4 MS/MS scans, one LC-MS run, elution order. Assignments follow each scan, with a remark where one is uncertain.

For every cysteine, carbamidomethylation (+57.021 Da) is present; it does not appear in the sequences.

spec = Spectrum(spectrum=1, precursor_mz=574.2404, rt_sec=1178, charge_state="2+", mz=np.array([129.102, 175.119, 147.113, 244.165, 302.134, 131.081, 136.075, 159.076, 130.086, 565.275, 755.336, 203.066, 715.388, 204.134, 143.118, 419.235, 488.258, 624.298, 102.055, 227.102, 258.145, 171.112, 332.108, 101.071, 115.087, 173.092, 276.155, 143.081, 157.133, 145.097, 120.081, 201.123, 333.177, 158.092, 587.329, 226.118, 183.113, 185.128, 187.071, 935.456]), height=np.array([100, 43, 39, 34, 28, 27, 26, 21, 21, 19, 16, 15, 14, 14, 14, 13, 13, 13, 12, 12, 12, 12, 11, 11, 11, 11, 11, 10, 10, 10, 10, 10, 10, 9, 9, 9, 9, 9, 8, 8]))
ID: SASM[Oxidation]MYQEGK
Match confidence: 0.95
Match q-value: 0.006
Taxon: Homo sapiens
Cleavage: one end was not made by the enzyme
Residues whose order the peaks leave open: S1-A2, S3-M4, Y6-Q7
Matched peaks: 129.102 y1-H2O | 147.113 y1 | 131.081 a2 | 136.075 imm. Y | 159.076 b2 | 130.086 y1-NH3 | 755.336 y6 | 204.134 y2 | 624.298 y5 | 102.055 imm. E | 101.071 imm. Q | 333.177 y3

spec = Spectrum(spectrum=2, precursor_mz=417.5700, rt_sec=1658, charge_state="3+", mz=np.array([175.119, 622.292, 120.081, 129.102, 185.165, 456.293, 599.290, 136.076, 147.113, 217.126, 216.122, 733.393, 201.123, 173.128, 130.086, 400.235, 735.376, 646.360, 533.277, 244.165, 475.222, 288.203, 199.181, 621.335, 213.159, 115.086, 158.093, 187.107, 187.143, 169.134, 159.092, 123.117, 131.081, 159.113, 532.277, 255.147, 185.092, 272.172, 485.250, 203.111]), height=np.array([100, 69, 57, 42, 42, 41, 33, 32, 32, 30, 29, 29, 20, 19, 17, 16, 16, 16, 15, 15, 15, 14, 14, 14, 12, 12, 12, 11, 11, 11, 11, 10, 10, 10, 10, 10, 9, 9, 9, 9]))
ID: N[Deamidated]RNVNPVALPR
Match confidence: 0.65
Lower-ranked matches: NRN[Deamidated]VNPVALPR, 0.30
The fragments leave the site open.
Taxon: Homo sapiens
Matched peaks, assuming the first: 175.119 y1 | 456.293 y4 | 599.290 b5 | 158.093 y1-NH3 | 255.147 y2-NH3 | 272.172 y2 | 485.250 b4

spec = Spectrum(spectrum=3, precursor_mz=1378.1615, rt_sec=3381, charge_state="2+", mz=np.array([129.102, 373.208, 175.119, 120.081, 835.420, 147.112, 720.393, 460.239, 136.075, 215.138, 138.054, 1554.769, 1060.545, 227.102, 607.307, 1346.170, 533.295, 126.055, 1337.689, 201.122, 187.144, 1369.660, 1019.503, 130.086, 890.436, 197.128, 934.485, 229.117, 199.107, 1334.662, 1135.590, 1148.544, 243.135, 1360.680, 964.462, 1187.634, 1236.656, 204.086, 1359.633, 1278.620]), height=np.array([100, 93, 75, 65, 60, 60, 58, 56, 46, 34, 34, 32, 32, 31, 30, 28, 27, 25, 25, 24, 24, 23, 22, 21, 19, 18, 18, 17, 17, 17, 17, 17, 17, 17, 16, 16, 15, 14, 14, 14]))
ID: IEDGFSLKEQ[Deamidated]LQDM[Oxidation]GLVDLFSPEK
Match confidence: 0.85
Lower-ranked matches: something unlisted, 0.15
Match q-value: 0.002
Taxon: Homo sapiens
Residues whose order the peaks leave open: I1-E2, D3-E9, L11-L16, P22-E23
Matched peaks: 129.102 y1-H2O | 373.208 y3 | 120.081 imm. F | 835.420 y7 | 147.112 y1 | 720.393 y6 | 460.239 y4 | 215.138 a2 | 227.102 int(PE) | 607.307 y5 | 1346.170 p-CH4SO 2+ | 201.122 int(SL) | 1369.660 p-NH3 2+ | 1019.503 b9 | 130.086 y1-NH3 | 934.485 y8 | 229.117 int(DL) | 199.107 int(PE-CO) | 1148.544 b10 | 243.135 b2 | 1187.634 y11-CH4SO

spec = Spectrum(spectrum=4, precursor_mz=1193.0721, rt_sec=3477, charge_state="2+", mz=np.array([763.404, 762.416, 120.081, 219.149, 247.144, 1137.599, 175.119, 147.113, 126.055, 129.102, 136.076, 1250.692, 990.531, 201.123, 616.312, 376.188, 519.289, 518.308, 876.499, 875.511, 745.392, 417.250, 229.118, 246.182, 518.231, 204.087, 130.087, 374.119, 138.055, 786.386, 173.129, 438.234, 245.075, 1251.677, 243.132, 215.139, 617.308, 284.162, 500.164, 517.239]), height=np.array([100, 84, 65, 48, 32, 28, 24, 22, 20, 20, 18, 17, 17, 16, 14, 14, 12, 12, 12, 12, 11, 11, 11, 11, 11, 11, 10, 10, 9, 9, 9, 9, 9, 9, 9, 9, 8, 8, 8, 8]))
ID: FVESDADEELLFN[Deamidated]IPFTGNVK
Match confidence: 0.50
Lower-ranked matches: FVESDADEELLFNIPFTGN[Deamidated]VK, 0.30; something unlisted, 0.20
The fragments leave the site open.
Taxon: Homo sapiens
Matched peaks, assuming the first: 762.416 y7 | 120.081 imm. F | 219.149 a2 | 247.144 b2 | 1137.599 y10 | 147.113 y1 | 129.102 y1-H2O | 1250.692 y11 | 990.531 y9 | 201.123 int(VE-CO) | 616.312 int(PFTGNV) | 376.188 b3 | 875.511 y8 | 745.392 y7-NH3 | 417.250 y4 | 229.118 int(VE) | 246.182 y2 | 130.087 y1-NH3 | 374.119 int(DEE) | 517.239 int(PFTGN)

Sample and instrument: The sample originates from Homo sapiens. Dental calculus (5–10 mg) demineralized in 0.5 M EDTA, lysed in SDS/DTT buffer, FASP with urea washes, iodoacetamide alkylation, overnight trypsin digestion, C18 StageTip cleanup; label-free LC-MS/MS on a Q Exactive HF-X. Sample details: material: dental calculus; extract: EDTA demineralization, FASP tryptic digest. The proteins underwent trypsin digestion.